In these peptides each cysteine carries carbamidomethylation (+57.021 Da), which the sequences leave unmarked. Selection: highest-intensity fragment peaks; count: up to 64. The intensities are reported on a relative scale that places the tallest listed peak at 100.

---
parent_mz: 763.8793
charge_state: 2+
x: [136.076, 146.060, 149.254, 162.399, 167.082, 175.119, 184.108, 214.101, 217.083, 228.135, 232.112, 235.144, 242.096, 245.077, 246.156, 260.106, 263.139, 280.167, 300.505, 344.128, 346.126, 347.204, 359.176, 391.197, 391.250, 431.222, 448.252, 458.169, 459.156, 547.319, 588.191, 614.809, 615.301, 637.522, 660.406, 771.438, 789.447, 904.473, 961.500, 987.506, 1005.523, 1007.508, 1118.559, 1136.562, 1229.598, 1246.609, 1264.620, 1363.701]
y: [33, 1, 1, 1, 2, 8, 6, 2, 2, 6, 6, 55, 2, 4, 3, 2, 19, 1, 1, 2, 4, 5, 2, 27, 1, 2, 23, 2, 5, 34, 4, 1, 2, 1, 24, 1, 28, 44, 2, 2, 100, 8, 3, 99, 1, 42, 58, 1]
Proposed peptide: YVQMTDEIVTTAR (0.99)
Chemical formula: C65H107N17O23S | Intensity explained: 93% | Protein's organism: Trichoplusia ni | Neutral mass: 1525.744 Da
Labelled peaks: 175.119 y1 +R, 246.156 y2 +A, 347.204 y3 +T, 448.252 y4 +T, 547.319 y5 +V, 660.406 y6 +I, 789.447 y7 +E, 904.473 y8 +D, 1005.523 y9 +T, 1136.562 y10 +M, 1264.620 y11 +Q, 1363.701 y12 +V, 263.139 b2 +YV, 391.197 b3 +Q, 431.222 y4-NH3, 771.438 y7-H2O, 987.506 y9-H2O, 1118.559 y10-H2O, 1246.609 y11-H2O, 235.144 a2, 217.083 internal TD, 228.135 internal VQ, 232.112 internal QM-CO, 245.077 internal DE, 260.106 internal QM, 346.126 internal TDE, 359.176 internal VQM, 136.076 Y immonium

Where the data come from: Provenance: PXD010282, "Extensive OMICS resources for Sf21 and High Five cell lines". The study's record names Spodoptera frugiperda and Trichoplusia ni. Recorded for this sample: strain: High Five; material: cells; extract: tryptic peptides, high pH reversed-phase prefractionated; method: MaxQuant Andromeda peak list, HCD FTMS. Digestion of the proteins employed trypsin. Where isotope peaks gave a fragment's charge, it was converted to its singly charged m/z.